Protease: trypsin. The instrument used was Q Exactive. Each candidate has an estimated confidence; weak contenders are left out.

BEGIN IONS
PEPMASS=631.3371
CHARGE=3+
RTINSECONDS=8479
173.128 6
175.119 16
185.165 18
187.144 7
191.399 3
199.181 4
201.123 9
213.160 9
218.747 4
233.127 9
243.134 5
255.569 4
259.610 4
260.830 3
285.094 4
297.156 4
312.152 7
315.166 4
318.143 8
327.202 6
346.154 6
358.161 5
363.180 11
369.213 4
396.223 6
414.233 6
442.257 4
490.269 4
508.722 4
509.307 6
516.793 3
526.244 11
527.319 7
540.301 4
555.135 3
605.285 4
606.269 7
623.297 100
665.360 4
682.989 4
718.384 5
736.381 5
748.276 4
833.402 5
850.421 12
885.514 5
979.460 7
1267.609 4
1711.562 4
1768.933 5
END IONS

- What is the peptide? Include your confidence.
  #1 VLNSIVSSLENIPYGMR | 99%

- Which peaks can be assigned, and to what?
  173.128: int(SI-CO)
175.119: y1
185.165: a2
201.123: int(SI)
213.160: b2
243.134: int(LE)
297.156: int(LNS-H2O)
312.152: y5^2
315.166: int(LNS)
318.143: int(PYG)
327.202: b3
346.154: y3-NH3
363.180: y3
396.223: b4-H2O
414.233: b4
509.307: b5-H2O
526.244: y4
527.319: b5
606.269: y5-NH3
623.297: y5
736.381: y6
833.402: y7-NH3
850.421: y7
979.460: y8

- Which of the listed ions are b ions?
  b2, b3, b4 and b5.